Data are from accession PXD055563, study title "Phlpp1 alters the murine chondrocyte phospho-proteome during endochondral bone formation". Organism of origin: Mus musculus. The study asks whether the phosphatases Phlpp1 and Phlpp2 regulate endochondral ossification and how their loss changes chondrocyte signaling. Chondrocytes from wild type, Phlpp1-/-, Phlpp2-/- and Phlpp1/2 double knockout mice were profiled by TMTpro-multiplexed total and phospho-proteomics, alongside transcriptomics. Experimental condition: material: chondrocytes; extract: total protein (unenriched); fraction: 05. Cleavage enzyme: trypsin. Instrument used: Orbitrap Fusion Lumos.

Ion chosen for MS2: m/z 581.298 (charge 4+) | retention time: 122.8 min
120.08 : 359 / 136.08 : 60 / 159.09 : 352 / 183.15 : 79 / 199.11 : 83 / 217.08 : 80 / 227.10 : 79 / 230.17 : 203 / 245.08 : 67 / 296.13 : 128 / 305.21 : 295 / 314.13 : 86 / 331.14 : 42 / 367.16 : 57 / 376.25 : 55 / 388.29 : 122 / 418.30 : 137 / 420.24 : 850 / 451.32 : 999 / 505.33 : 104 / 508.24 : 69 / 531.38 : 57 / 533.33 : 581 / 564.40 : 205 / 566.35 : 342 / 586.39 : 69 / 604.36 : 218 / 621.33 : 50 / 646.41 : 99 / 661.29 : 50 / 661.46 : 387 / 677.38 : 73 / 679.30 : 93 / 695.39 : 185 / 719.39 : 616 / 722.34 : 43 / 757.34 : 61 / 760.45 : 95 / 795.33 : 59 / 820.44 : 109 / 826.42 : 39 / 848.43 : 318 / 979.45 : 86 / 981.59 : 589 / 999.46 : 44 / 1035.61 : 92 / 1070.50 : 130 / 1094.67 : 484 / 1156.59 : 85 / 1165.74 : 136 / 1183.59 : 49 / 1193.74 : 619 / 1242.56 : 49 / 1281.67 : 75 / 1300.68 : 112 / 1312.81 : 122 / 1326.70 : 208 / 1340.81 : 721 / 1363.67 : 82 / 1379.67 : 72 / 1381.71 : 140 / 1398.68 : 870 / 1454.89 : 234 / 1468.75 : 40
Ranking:
* [TMTpro]-DLADELALVDVMEDK[TMTpro] with a calcium ion in place of two protons (+37.947 Da); the site is not settled (confidence 90%)
Neutral mass: 2321.163 Da
Peak identities:
cleaved tag	305.21
b1	420.24
y1	451.32
a2	505.33
b2	533.33
y2	566.35
b3	604.36
y3-H2O	677.38
y3	695.39
b4	719.39
y4	826.42
b6	999.46
b7	1070.50
b8	1183.59
b10-H2O	1379.67